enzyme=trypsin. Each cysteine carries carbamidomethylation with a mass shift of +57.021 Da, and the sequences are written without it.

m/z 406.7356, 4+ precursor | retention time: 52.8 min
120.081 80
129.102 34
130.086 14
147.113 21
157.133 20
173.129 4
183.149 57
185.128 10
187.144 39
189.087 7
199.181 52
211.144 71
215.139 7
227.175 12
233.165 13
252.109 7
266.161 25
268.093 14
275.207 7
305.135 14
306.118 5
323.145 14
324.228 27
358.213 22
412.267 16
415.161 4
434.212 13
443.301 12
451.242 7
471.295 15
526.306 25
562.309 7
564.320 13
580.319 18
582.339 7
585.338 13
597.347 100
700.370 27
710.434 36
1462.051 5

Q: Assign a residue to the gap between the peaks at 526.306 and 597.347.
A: Subtraction gives 71.041, which matches the residue mass of alanine (A) (71.037).

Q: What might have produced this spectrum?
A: LPLFNDTLIANHKK
Assignment confidence: 98%
Could also be: -

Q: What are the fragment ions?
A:
- 147.113: y1
- 275.207: y2
- 412.267: y3
- 526.306: y4
- 597.347: y5
- 710.434: y6
- 211.144: b2
- 324.228: b3
- 471.295: b4
- 585.338: b5
- 700.370: b6
- 129.102: y1-H2O
- 130.086: y1-NH3
- 580.319: y5-NH3
- 183.149: a2
- 443.301: a4
- 157.133: internal IA-CO
- 185.128: internal IA
- 187.144: internal TL-CO
- 199.181: internal LI-CO
- 215.139: internal TL
- 227.175: internal LI
- 252.109: internal NH
- 266.161: internal HK
- 323.145: internal ANH
- 358.213: internal PLF
- 451.242: internal ANHK
- 120.081: imm(F)

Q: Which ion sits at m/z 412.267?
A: It is y3 at m/z 412.267: the last 3 residues (HKK), charge 1+.

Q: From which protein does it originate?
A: RNA polymerase sigma factor RpoD (rpoD, P55993, Helicobacter pylori), residues 352 to 365.

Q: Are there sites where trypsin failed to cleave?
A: Yes: after K13 (1 in all).